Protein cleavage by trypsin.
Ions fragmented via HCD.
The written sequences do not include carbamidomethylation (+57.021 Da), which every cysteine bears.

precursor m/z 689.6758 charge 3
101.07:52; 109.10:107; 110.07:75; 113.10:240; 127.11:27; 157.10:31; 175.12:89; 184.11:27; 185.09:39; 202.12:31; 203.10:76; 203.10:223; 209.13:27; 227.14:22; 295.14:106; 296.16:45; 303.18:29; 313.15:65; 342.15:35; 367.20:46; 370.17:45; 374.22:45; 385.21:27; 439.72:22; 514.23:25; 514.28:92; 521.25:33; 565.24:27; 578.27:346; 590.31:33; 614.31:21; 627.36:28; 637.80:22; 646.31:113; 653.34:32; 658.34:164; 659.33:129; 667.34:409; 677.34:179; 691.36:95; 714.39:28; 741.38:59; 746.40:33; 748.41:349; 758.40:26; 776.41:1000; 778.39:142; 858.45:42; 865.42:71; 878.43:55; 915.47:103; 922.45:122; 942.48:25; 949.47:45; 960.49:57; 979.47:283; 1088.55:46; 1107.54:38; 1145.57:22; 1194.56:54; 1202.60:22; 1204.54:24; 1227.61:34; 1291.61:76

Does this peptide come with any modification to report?
Yes. Modification(s): oxidation on M17.

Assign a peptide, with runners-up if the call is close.
RQGFTSVPSQGGSSLGM[+15.9949]AQR (confidence 0.99)

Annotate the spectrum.
776.41	b7
748.41	a7
578.27	y5
979.47	y10
677.34	b6
778.39	y7
659.33	b6-18
922.45	y9
646.31	y13^2+
295.14	internal PSQ-18
915.47	y10-64
691.36	y6
514.28	y5-64
175.12	y1
1291.61	y13
865.42	y8
313.15	internal PSQ
960.49	b9
1194.56	y12
101.07	immonium Q
1088.55	b10
374.22	y3
370.17	internal PSQG
858.45	y9-64
185.09	internal PS
1227.61	y13-64
590.31	b5
521.25	y4
157.10	internal PS-28
303.18	y2
627.36	y6-64
714.39	y7-64
385.21	internal TSVP
758.40	b7-18
514.23	internal PSQGGS
942.48	b9-18
637.80	y13-17^2+
1145.57	b11
1202.60	b12
614.31	y13-64^2+